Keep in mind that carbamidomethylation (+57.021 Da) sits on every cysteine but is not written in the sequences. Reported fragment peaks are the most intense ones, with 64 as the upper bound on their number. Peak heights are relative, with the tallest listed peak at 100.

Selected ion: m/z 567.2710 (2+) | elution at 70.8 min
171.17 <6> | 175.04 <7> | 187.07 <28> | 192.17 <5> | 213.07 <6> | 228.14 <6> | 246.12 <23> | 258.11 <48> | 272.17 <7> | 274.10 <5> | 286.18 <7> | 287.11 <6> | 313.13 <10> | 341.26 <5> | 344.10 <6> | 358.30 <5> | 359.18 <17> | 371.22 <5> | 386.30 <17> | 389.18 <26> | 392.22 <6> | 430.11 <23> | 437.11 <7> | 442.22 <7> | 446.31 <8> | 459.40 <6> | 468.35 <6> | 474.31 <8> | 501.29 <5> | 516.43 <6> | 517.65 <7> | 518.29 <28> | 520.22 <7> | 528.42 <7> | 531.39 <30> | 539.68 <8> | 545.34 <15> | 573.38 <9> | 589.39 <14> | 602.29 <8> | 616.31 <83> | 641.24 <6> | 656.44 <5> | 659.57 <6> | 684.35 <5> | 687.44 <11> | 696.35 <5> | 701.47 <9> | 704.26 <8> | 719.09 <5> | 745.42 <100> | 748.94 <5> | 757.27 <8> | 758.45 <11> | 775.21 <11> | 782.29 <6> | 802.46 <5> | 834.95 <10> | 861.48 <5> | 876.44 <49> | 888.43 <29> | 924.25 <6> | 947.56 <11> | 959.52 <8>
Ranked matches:
* DAAMEADAIAR [0.99]
PTMs: none
Calculated monoisotopic mass: 1132.5183 Da
Precursor mass error: +8.1 ppm
Cleavages seen: 9 of 10
Marked peaks: 175.04 -> y1 | 187.07 -> b2 | 228.14 -> y2-18 | 246.12 -> y2 | 258.11 -> b3 | 341.26 -> y3-18 | 359.18 -> y3 | 371.22 -> b4-18 | 389.18 -> b4 | 474.31 -> y9^2+ | 518.29 -> b5 | 545.34 -> y5 | 616.31 -> y6 | 704.26 -> b7 | 745.42 -> y7 | 757.27 -> b8-18 | 775.21 -> b8 | 876.44 -> y8 | 888.43 -> b9 | 947.56 -> y9 | 959.52 -> b10

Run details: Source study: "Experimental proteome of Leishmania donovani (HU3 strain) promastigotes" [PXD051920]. organism=Leishmania donovani. Deep proteome profiling of Leishmania donovani HU3 promastigotes used for proteogenomic re-annotation of the genome, including new protein-coding genes, N-terminal extensions and post-translational modifications. A single cultured sample was digested by different procedures (S-Trap or in-gel, trypsin or chymotrypsin) and analysed by LC-MS/MS; there are no experimental groups. Sample details: strain: HU3; material: promastigote cells; time: mid-logarithmic growth phase; medium: RPMI with 10% fetal bovine serum and hemin. Protease: trypsin. Instrument: LTQ Orbitrap Velos. Fragment masses are of low resolution, good to about 0.5 m/z.